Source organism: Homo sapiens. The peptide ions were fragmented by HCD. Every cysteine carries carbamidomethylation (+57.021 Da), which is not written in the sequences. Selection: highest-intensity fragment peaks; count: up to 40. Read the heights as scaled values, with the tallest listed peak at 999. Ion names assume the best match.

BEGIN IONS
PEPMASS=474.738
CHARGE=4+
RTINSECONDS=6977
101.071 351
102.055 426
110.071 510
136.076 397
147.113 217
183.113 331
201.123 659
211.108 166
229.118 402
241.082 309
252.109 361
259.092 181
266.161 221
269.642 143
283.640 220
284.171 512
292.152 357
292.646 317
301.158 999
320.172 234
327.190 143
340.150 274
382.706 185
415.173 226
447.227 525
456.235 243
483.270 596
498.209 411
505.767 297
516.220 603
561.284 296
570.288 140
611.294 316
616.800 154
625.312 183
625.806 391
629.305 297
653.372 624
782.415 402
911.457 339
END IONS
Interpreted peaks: 147.113: y1, 284.171: y2, 483.270: y4, 653.372: y6, 327.190: y6^2, 782.415: y7, 911.457: y8, 456.235: y8^2, 505.767: y9^2, 570.288: y10^2, 252.109: b3, 415.173: b4, 516.220: b5, 629.305: b6, 266.161: y2-H2O, 382.706: y7-H2O^2, 447.227: y8-H2O^2, 561.284: y10-H2O^2, 625.312: y11-H2O^2, 625.806: y11-NH3^2, 498.209: b5-H2O, 611.294: b6-H2O, 201.123: int EV-CO, 211.108: int EV-H2O, 229.118: int EV, 241.082: int EE-H2O, 259.092: int EE, 101.071: immonium Q, 102.055: immonium E, 110.071: immonium H, 136.076: immonium Y
Peptide matches: {"GGHYTLQEVEEGLAQHK": 0.99}
Mods: none | Formula: C82H126N24O28 | Monoisotopic mass: 1894.9173 Da | Intensity explained: 78% | Protein's organism: Homo sapiens